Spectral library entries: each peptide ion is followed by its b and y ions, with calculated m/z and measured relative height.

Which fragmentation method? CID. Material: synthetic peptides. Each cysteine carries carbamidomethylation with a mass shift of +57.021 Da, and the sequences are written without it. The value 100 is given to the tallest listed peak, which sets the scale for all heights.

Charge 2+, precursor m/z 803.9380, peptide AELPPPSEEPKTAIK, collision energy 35
260.197	1	y2
314.171	1	b3
331.234	1	y3
411.224	1	b4
432.282	1	y4
508.277	1	b5
550.303	3	y10++
560.377	1	y5
588.301	1	b11++
598.830	6	y11++
605.329	1	b6
638.825	6	b12++
647.356	100	y12++
657.429	2	y6
674.343	1	b13++
692.361	1	b7
703.898	13	y13++
730.885	1	b14++
768.419	1	y14++
786.472	5	y7
821.404	1	b8
915.515	1	y8
950.447	1	b9
1002.547	1	y9
1047.499	1	b10
1099.599	3	y10
1175.594	1	b11
1196.652	8	y11
1276.642	1	b12
1293.705	4	y12
1347.679	1	b13
1406.789	1	y13
1460.763	1	b14

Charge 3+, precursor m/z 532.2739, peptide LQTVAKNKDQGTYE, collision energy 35
148.060	1	y1
242.150	16	b2
311.124	7	y2
321.203	1	b6++
343.198	3	b3
378.224	1	b7++
412.171	1	y3
442.266	1	b4
442.272	1	b8++
469.193	2	y4
477.712	7	y8++
499.785	2	b9++
513.303	1	b5
541.759	1	y9++
563.814	2	b10++
577.278	8	y10++
592.325	1	b11++
597.251	4	y5
626.812	9	y11++
641.398	1	b6
642.849	7	b12++
677.336	100	y12++
712.278	1	y6
724.381	39	b13++
741.365	10	y13++
755.441	1	b7
840.373	1	y7
883.536	1	b8
954.416	1	y8
998.563	1	b9
1082.511	1	y9
1153.548	1	y10
1252.617	1	y11
1284.691	1	b12

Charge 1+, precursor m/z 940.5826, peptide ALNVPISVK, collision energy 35
299.171	5	b3
333.213	8	y3
398.240	6	b4
446.297	1	y4
495.293	3	b5
543.350	100	y5
608.377	4	b6
642.419	9	y6
695.409	9	b7
756.461	10	y7
794.477	16	b8
869.545	1	y8

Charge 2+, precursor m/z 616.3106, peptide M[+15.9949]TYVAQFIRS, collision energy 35
249.090	18	b2
262.151	26	y2
361.203	1	y6++
375.235	14	y3
410.737	1	y7++
412.154	22	b3
492.269	3	y8++
511.222	33	b4
522.303	32	y4
542.793	1	y9++
563.789	100	b9++
582.259	8	b5
650.362	27	y5
710.318	20	b6
721.399	78	y6
820.468	55	y7
857.386	9	b7
970.470	18	b8
983.531	29	y8
1084.579	2	y9
1126.571	1	b9

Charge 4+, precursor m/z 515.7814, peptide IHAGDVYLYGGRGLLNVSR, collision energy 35
175.119	2	y1
181.113	1	y3++
238.135	1	y4++
251.150	1	b2
262.151	4	y2
294.677	1	y5++
297.156	1	b6++
322.187	1	b3
343.537	1	y10+++
351.219	1	y6++
361.219	3	y3
378.687	10	b7++
379.209	7	b4
397.891	59	y11+++
434.891	37	b12+++
435.229	37	b8++
435.586	85	y12+++
457.780	4	y8++
475.262	11	y4
486.291	12	y9++
489.940	6	y13+++
491.593	6	b14+++
494.236	10	b5
529.288	7	b15+++
545.272	12	b10++
561.306	1	y15+++
567.302	3	b16+++
573.783	2	b11++
580.313	1	y16+++
588.346	10	y5
593.304	12	b6
596.333	100	y11++
600.325	3	b17+++
603.992	2	y17+++
629.336	2	b18+++
649.678	2	y18+++
651.833	1	b12++
652.875	39	y12++
680.344	4	b13++
701.430	1	y6
734.407	3	y13++
736.886	14	b14++
756.367	39	b7
758.452	11	y7
793.428	4	b15++
841.455	1	y15++
850.449	3	b16++
869.452	25	b8
943.500	1	b18++
1028.596	1	y10
1089.536	1	b10

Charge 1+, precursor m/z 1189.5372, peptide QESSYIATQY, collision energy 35
345.140	2	b3
411.187	4	y3
432.173	1	b4
482.225	6	y4
595.236	24	b5
595.309	24	y5
708.320	37	b6
758.372	10	y6
779.357	31	b7
845.404	38	y7
880.405	34	b8
932.436	9	y8
1008.463	100	b9
1061.479	1	y9

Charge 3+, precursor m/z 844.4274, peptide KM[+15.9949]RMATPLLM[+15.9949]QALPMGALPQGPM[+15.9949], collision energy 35
263.106	7	y2
276.138	1	b2
282.143	1	b4++
320.127	6	y3
368.186	1	b6++
432.239	1	b3
448.186	1	y4
473.254	2	b8++
545.239	30	y5
563.279	1	b4
603.314	4	b10++
634.316	2	b5
658.323	3	y6
667.343	4	b11++
702.862	12	b12++
729.360	2	y7
735.364	3	b6
759.404	40	b13++
786.381	14	y8
807.930	2	b14++
832.417	2	b7
873.450	3	b15++
917.422	1	y9
937.480	9	b17++
945.501	7	b8
994.022	100	b18++
1014.475	32	y10
1042.548	2	b19++
1058.585	1	b9
1106.577	41	b20++
1127.559	5	y11
1128.572	3	y21++
1135.088	43	b21++
1183.614	9	b22++
1198.596	2	y12
1202.090	1	y22++
1205.620	1	b10
1326.654	2	y13
1333.679	1	b11
1404.716	1	b12
1473.690	2	y14
1517.800	1	b13
1586.774	1	y15
1796.911	1	y17

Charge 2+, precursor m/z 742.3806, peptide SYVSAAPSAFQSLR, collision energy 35
251.103	2	b2
288.203	1	y2
350.171	2	b3
375.235	2	y3
437.203	2	b4
453.246	2	y8++
488.764	2	y9++
503.294	2	y4
508.240	7	b5
524.283	1	y10++
567.799	2	y11++
579.277	28	b6
617.333	6	y12++
650.362	6	y5
676.330	3	b7
721.399	3	y6
763.362	1	b8
808.431	2	y7
834.399	3	b9
905.484	100	y8
976.521	29	y9
981.468	2	b10
1047.558	6	y10
1109.526	2	b11
1134.590	10	y11
1196.558	1	b12
1233.659	1	y12
1309.642	1	b13